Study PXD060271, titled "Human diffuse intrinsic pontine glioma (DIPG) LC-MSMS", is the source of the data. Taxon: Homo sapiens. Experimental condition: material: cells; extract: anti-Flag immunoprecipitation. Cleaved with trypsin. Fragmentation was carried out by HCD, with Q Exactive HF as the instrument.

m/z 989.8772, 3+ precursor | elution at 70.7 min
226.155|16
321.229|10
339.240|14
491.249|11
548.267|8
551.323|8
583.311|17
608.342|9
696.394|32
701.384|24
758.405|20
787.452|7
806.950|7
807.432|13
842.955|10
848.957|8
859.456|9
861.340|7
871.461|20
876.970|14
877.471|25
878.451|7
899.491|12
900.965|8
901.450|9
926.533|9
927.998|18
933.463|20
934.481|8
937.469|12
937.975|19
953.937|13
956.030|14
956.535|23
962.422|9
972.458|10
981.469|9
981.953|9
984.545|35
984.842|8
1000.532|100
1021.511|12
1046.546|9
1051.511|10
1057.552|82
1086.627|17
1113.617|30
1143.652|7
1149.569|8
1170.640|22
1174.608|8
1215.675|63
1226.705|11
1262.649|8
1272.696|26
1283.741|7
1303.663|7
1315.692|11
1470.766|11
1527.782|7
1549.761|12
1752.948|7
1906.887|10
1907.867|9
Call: KPLPDHVSIVEPK(cam)DEILPTTPISEQK
How sure: long shot
Close rivals: KPLPDHVSIVEPKD(cam)EILPTTPISEQK (long shot); KPLPDHVSIVEPKDE(cam)ILPTTPISEQK (long shot); KPLPDHVSIVEPKDEILPTTPISE(cam)QK (long shot)
Same sequence; the site is what is uncertain.
Observed mass: 2966.610 Da
Ion assignments under the best match: 226.155 -> b2, 321.229 -> b3-H2O, 339.240 -> b3, 491.249 -> y4, 551.323 -> b5, 608.342 -> b11(2+), 701.384 -> y6, 787.452 -> b7, 806.950 -> b14(2+), 871.461 -> b15(2+), 876.970 -> y15(2+), 877.471 -> y15(2+) iso1, 927.998 -> b16(2+), 984.545 -> b17(2+), 1000.532 -> y9, 1086.627 -> b10, 1113.617 -> y10, 1215.675 -> b11, 1226.705 -> y11, 1470.766 -> y13, 1752.948 -> y15